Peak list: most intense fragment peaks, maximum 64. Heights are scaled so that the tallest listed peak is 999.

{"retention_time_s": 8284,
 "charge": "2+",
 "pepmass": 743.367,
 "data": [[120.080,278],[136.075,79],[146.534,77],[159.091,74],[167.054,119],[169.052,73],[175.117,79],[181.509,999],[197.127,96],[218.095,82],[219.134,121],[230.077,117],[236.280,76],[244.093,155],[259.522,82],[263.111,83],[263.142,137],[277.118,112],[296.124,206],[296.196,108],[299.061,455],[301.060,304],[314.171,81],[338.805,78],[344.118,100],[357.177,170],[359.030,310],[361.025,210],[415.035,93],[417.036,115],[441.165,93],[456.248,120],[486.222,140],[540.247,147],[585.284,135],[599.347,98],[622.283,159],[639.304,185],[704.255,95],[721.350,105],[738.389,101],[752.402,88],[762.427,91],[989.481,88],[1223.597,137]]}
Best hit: DNNPVVVLENELM (0.99)
Modified residues: none; Explained intensity: 19%; Bonds covered: 7 of 12; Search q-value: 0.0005; Source protein: Pyruvate dehydrogenase E1 component subunit beta, mitochondrial (PDHB, P11177); Protein positions: 193-205; Neutral mass: 1484.719 Da; Order taken from the database: D1-N2, L8-E11, L12-M13
Explained peaks: 263.14 is y2, 230.08 is b2, 344.12 is b3, 441.17 is b4, 540.25 is b5, 639.30 is b6, 738.39 is b7, 1223.60 is b11, 622.28 is b6-17, 721.35 is b7-17

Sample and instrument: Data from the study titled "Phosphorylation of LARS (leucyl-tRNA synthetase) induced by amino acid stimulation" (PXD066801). Source organism: Homo sapiens. Protein digestion was performed with trypsin. The mass spectrometer used for acquisition was Orbitrap Eclipse.